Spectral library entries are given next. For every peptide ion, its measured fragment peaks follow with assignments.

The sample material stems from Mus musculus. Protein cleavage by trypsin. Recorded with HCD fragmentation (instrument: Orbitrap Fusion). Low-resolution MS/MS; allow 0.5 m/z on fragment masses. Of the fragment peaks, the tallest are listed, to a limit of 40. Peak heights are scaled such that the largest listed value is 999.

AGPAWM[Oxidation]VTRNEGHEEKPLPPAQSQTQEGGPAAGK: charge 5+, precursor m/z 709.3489
#1 129.0 <405> b2
#2 130.2 <178>
#3 147.1 <181> y1
#4 204.2 <205> y2
#5 230.1 <202>
#6 275.2 <156> y3
#7 334.4 <152>
#8 394.1 <206>
#9 440.8 <197>
#10 443.3 <202> y5
#11 500.2 <157> y6
#12 530.3 <175>
#13 557.2 <710> y7
#14 558.2 <253> y7 isotope
#15 667.6 <316>
#16 669.8 <328>
#17 676.5 <999>
#18 677.3 <353>
#19 685.4 <337>
#20 686.3 <566> y8
#21 700.4 <449>
#22 703.2 <416>
#23 706.3 <509>
#24 753.1 <274> y22(3+)
#25 797.5 <393>
#26 803.6 <297>
#27 805.5 <307>
#28 815.4 <356> y24(3+)
#29 834.4 <497> b23(3+)
#30 877.1 <371> b24(3+)
#31 898.5 <307>
#32 904.7 <187>
#33 905.8 <275>
#34 906.8 <285>
#35 915.5 <233> y10
#36 946.7 <175>
#37 962.2 <168>
#38 1010.7 <332> b18(2+)
#39 1074.6 <198>
#40 1075.5 <238>
Confidence: 0.98

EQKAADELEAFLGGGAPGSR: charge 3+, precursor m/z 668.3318
#1 120.2 <110> F immonium
#2 129.1 <125>
#3 136.1 <56>
#4 175.1 <64> y1
#5 183.1 <93>
#6 187.1 <54>
#7 200.2 <97>
#8 201.1 <76>
#9 211.1 <67>
#10 228.1 <80>
#11 233.2 <61>
#12 243.1 <62>
#13 318.1 <97>
#14 399.2 <75> y4-NH3
#15 416.2 <124> y4
#16 487.2 <71> y5
#17 493.9 <55>
#18 498.7 <65>
#19 507.8 <112> b9(2+)
#20 529.3 <54>
#21 543.3 <135> b10(2+)
#22 544.2 <90> y6
#23 601.3 <305> y7
#24 602.2 <78> y7 isotope
#25 658.3 <999> y8
#26 659.2 <217> y8 isotope
#27 702.3 <136> b13(2+)
#28 754.3 <83> b7-H2O or y9-NH3
#29 771.3 <257> y9
#30 772.3 <77> b7
#31 781.4 <54>
#32 828.2 <72>
#33 838.3 <57>
#34 867.3 <71> b8-H2O
#35 918.3 <103> y10
#36 975.4 <56>
#37 1067.5 <88> b10-H2O
#38 1085.4 <141> b10
#39 1086.5 <64> b10 isotope
#40 1232.4 <60> b11
Confidence: 0.99

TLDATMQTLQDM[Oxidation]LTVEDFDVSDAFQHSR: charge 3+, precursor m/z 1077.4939
#1 129.1 <298>
#2 136.1 <223>
#3 183.1 <370>
#4 187.1 <999> a2
#5 211.1 <538>
#6 215.1 <417> b2
#7 229.1 <212>
#8 270.1 <279>
#9 312.2 <300> b3-H2O
#10 330.1 <582> b3
#11 399.2 <305> y3
#12 523.8 <229> y9(2+)
#13 743.3 <217> b7-H2O
#14 745.0 <242>
#15 826.4 <256> y14(2+)
#16 860.2 <220>
#17 876.6 <217>
#18 927.2 <359>
#19 928.4 <379>
#20 947.4 <382> y8
#21 1046.4 <246> y9
#22 1063.8 <220>
#23 1068.6 <276>
#24 1071.9 <253>
#25 1120.1 <413>
#26 1128.5 <420> y19(2+)
#27 1129.5 <217>
#28 1161.5 <278> y10
#29 1179.9 <227>
#30 1221.7 <268>
#31 1235.9 <277> y21(2+)
#32 1238.5 <354>
#33 1239.5 <462>
#34 1285.9 <232>
#35 1291.3 <308>
#36 1308.5 <254> y11
#37 1364.7 <294>
#38 1388.8 <223>
#39 1409.9 <232>
#40 1461.8 <245>
Confidence: 0.85
Close rivals: TLDATM[Oxidation]QTLQDMLTVEDFDVSDAFQHSR (0.15)